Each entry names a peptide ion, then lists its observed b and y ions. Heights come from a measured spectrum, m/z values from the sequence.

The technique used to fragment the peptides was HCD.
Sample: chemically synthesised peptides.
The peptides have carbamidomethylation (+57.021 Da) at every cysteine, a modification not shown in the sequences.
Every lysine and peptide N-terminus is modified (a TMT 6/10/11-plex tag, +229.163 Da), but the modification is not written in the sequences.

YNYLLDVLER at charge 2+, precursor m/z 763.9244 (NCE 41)
175.119 859 y_1
304.162 90 y_2
393.234 270 b_1
417.246 100 y_3
507.276 420 b_2
516.314 999 y_4
631.341 100 y_5
670.340 559 b_3
744.425 70 y_6
783.424 390 b_4
857.509 70 y_7
896.508 100 b_5
1011.535 659 b_6
1020.572 80 y_8
1110.603 80 b_7
1134.615 120 y_9
1223.687 20 b_8

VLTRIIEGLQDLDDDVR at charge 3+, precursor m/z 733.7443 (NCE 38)
175.119 210 y_1
274.187 999 y_2
329.239 70 b_1
350.239 80 b_4++
389.214 100 y_3
406.781 10 b_5++
442.323 60 b_2
463.323 20 b_6++
504.241 90 y_4
527.845 70 b_7++
543.370 30 b_3
556.355 60 b_8++
612.898 60 b_9++
619.268 30 y_5
676.927 60 b_10++
699.471 20 b_4
732.352 120 y_6
734.440 390 b_11++
790.982 30 b_12++
847.379 50 y_7
848.496 90 b_13++
906.009 70 b_14++
925.640 10 b_6
935.997 10 y_16++
963.523 220 b_15++
975.438 30 y_8
1013.057 10 b_16++
1054.682 20 b_7
1088.522 10 y_9
1111.704 20 b_8
1145.543 70 y_10
1224.788 20 b_9
1274.586 40 y_11
1387.670 20 y_12
1467.873 20 b_11
1500.754 10 y_13

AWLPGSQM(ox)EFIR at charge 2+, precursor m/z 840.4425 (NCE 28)
175.119 200 y_1
288.203 17 y_2
301.207 583 b_1
435.271 117 y_3
487.287 649 b_2
540.761 50 y_9++
564.314 17 y_4
600.371 999 b_3
754.445 17 b_5
969.536 17 b_7
1080.514 233 y_9
1193.598 50 y_10
1245.614 17 b_9
1379.678 33 y_11

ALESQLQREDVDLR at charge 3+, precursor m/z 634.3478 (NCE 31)
175.119 40 y_1
288.203 649 y_2
301.207 10 b_1
502.298 30 y_4
543.334 30 b_3
578.338 10 b_8++
679.855 20 y_11++
700.373 100 b_10++
746.368 10 y_6
749.907 20 b_11++
758.425 40 b_5
807.420 999 b_12++
863.962 30 b_13++
871.509 10 b_6

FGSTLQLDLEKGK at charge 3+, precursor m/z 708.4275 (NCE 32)
376.276 62 y_1
377.239 125 b_1
395.781 239 y_3++
433.297 146 y_2
434.260 31 b_2
460.302 42 y_4++
516.845 999 y_5++
521.292 62 b_3
574.358 73 y_6++
622.340 114 b_4
630.900 73 y_7++
694.929 73 y_8++
735.424 125 b_5
751.471 73 y_9++
790.555 73 y_3
801.995 42 y_10++
845.511 73 y_11++
845.993 146 b_11++
863.482 125 b_6
874.022 219 y_12++
874.503 229 b_12++
919.598 73 y_4
976.567 94 b_7
1032.682 62 y_5
1091.593 385 b_8
1147.709 73 y_6
1204.677 21 b_9
1260.793 62 y_7
1333.720 62 b_10
1388.851 21 y_8